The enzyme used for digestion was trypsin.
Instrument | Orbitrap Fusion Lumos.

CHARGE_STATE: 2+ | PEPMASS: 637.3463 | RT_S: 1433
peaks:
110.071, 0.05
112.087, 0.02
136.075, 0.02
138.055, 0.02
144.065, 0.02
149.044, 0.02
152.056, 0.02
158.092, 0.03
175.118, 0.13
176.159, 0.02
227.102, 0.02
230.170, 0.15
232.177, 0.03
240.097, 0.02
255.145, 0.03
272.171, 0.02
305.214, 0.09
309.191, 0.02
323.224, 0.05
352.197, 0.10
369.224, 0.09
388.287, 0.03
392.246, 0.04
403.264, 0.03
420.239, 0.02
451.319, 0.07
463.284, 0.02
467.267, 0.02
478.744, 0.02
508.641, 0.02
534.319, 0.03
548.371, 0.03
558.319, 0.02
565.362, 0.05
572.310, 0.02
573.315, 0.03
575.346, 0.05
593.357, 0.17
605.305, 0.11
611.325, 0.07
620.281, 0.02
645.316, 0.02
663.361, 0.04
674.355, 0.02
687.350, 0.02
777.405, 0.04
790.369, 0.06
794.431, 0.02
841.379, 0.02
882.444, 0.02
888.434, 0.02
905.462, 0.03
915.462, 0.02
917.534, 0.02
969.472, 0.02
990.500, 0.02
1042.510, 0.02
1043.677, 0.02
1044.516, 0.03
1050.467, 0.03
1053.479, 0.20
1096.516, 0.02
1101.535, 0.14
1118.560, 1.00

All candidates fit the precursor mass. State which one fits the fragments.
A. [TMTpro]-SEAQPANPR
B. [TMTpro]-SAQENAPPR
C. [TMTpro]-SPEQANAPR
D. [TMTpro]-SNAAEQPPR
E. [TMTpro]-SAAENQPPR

Final answer: E, [TMTpro]-SAAENQPPR. b and y ions that find a matching peak: 4 for A, 7 for B, 4 for C, 7 for D and 11 for E.

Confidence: very high
Annotation: 175.118 y1 | 272.171 y2 | 369.224 y3 | 611.325 y5 | 882.444 y8 | 392.246 b1 | 463.284 b2 | 534.319 b3 | 663.361 b4 | 777.405 b5 | 905.462 b6 | 158.092 y1-NH3 | 255.145 y2-NH3 | 352.197 y3-NH3 | 888.434 b6-NH3 | 112.087 imm. R-NH3 | 305.214 tag ion